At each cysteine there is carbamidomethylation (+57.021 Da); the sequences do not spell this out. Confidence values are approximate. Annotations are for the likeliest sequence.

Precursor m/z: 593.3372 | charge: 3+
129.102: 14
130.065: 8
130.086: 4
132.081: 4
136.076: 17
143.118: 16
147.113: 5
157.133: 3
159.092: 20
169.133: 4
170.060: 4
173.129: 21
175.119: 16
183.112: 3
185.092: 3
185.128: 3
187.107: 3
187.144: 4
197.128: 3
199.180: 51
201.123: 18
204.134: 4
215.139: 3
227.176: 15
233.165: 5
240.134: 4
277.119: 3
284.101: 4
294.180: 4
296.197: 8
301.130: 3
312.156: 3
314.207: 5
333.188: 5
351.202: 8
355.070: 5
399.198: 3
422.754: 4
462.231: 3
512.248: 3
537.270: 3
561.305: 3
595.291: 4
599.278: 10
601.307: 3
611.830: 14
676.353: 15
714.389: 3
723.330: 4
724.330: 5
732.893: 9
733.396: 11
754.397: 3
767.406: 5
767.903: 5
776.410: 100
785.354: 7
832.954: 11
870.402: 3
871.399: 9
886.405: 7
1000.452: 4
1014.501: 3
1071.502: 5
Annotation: 175.119 y1 | 333.188 y3 | 462.231 y4 | 422.754 y7²⁺ | 561.305 y9²⁺ | 611.830 y10²⁺ | 676.353 y11²⁺ | 732.893 y12²⁺ | 776.410 y13²⁺ | 832.954 y14²⁺ | 227.176 b2 | 314.207 b3 | 601.307 y5-NH3 | 714.389 y6-NH3 | 767.406 y13-H2O²⁺ | 767.903 y13-NH3²⁺ | 296.197 b3-H2O | 199.180 a2 | 173.129 IS-CO internal | 183.112 IS-H2O internal | 201.123 IS internal | 136.076 imm Y | 733.396 y12²⁺ isotope
Best candidate: IISLETYNLLREGTR [0.99]
PTMs: none | Error: +9.2 ppm | Matched intensity: 62% | Bonds covered: 10 of 14 | From protein: Plectin (PLEC, Q15149) | Position in protein: 3794-3808 | Taxon: Homo sapiens | Order not fixed by the main ion series: Y7-N8, L9-R11, G13-T14

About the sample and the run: Taxonomy: Homo sapiens. Experimental condition: material: lens fiber cells; extract: urea-insoluble fraction; lens region: outer nucleus. The protease here was trypsin. Measured on Q Exactive (HCD).